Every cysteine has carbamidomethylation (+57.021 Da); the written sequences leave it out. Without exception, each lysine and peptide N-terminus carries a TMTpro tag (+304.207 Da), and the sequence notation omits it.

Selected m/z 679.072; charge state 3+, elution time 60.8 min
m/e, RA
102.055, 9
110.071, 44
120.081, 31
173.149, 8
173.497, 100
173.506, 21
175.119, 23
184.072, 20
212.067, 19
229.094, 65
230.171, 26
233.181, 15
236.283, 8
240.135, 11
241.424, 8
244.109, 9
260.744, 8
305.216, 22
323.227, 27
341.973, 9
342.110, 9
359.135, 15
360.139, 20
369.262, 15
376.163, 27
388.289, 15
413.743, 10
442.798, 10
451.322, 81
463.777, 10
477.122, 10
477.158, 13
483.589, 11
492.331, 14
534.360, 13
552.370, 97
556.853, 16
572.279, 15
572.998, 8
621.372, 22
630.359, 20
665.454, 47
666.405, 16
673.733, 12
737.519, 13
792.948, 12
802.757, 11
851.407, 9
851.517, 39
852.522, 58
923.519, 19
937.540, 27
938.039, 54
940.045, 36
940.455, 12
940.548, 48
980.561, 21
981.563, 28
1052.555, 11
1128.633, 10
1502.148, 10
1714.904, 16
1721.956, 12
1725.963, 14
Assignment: KFVEEQNTK
Probability: 99%
Chemical formula: C73[13C]21H154N16[15N]6O26
Monoisotopic mass: 2034.1931 Da
Backbone bonds with an ion: 8 of 8
From protein: Synapse-associated protein 1 (Syap1, Q9D5V6)
Protein positions: 124-132
Organism: Mus musculus
Residues whose order the peaks leave open: none
Interpreted peaks: 451.322 = y1; 552.370 = y2; 666.405 = y3; 923.519 = y5; 1052.555 = y6; 737.519 = b1; 369.262 = b1(2+); 442.798 = b2(2+); 492.331 = b3(2+); 556.853 = b4(2+); 621.372 = b5(2+); 792.948 = b8(2+); 534.360 = y2-18; 102.055 = immonium E; 120.081 = immonium F; 305.216 = tag ion

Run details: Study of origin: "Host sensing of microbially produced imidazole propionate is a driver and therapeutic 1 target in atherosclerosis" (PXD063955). Source species: Mus musculus. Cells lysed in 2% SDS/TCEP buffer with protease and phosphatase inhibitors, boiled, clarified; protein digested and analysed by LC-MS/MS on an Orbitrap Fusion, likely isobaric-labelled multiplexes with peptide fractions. The proteins were cleaved with trypsin. Instrument and fragmentation method: Orbitrap Fusion, HCD.